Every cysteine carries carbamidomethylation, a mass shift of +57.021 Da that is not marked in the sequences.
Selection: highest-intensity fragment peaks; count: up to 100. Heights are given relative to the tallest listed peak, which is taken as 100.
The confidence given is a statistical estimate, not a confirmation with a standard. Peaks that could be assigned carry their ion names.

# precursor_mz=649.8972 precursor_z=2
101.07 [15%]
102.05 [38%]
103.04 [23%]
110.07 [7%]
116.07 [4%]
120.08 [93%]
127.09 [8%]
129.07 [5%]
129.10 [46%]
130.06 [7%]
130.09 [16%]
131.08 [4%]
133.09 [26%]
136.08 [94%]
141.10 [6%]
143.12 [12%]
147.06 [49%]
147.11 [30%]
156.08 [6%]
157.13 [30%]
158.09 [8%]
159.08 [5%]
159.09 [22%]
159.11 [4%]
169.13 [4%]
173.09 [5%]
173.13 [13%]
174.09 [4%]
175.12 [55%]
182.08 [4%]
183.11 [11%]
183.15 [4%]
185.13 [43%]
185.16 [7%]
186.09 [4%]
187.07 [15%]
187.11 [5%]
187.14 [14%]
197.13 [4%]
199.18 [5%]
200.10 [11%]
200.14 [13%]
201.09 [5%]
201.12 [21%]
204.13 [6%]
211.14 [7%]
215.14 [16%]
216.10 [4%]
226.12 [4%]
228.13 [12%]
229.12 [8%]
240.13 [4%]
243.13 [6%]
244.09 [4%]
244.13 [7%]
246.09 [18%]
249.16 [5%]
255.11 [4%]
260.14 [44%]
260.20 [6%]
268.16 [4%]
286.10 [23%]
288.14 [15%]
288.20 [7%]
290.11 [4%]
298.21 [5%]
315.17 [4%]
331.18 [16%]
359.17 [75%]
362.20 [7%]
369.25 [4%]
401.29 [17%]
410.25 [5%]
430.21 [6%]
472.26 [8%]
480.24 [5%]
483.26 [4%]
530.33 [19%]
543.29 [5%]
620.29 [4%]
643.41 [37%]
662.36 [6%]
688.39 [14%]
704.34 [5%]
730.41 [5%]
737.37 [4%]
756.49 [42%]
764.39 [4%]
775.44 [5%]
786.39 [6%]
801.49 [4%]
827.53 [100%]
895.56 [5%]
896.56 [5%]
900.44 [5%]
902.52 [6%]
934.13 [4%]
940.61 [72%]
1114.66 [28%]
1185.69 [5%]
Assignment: none found
Observed mass: 1297.780 Da

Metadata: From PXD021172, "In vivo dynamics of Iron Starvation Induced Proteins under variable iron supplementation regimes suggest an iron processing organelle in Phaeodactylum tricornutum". The analysed material came from Phaeodactylum tricornutum. Recorded for this sample: material: cells. The protein sample was treated with trypsin for digestion. These spectra were measured on Q Exactive Plus.